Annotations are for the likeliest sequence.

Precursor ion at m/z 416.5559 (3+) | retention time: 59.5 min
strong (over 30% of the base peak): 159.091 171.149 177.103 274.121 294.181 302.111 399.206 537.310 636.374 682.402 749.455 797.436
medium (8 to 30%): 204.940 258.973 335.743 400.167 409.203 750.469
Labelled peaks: 399.206 (y3 +HSR) | 682.402 (y6 +ALV) | 797.436 (y7 +D) | 177.103 (a2)
Candidate: FGFVDALVHSR (0.90)
PTMs: none
Molecular formula: C58H86N16O15
Calculated mass: 1246.6459 Da
Precursor error: +0.0 ppm
Matched intensity: 25%
Bonds covered: 3 of 10
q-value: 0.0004
Protein: Phthiodiolone/phenolphthiodiolone dimycocerosates ketoreductase (Rv2951c, P9WIB7)
Protein positions: 6-16
Protein's organism: Mycobacterium tuberculosis
Observed mass: 1246.646 Da
Stretches of unproven order: F1-V4, A6-V8, H9-R11

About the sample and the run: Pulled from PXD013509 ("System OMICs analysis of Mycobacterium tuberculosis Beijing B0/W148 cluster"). Derived from Mycobacterium tuberculosis. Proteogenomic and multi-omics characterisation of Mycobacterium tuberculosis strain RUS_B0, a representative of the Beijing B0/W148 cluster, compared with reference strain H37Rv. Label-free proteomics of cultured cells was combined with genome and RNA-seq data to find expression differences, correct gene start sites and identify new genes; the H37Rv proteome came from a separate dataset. Cells grown statically in Middlebrook 7H9 with OADC, bead-beating lysis, SDS/DTT, 1D SDS-PAGE, in-gel trypsin digestion (fractionated or total load), C18 cleanup; nano-LC C18 with Q Exactive HF, data-dependent top-25 HCD. Experimental condition: material: cells; medium: Middlebrook 7H9 with OADC; extract: whole-cell lysate, in-gel trypsin digest. The protein sample was treated with trypsin for digestion.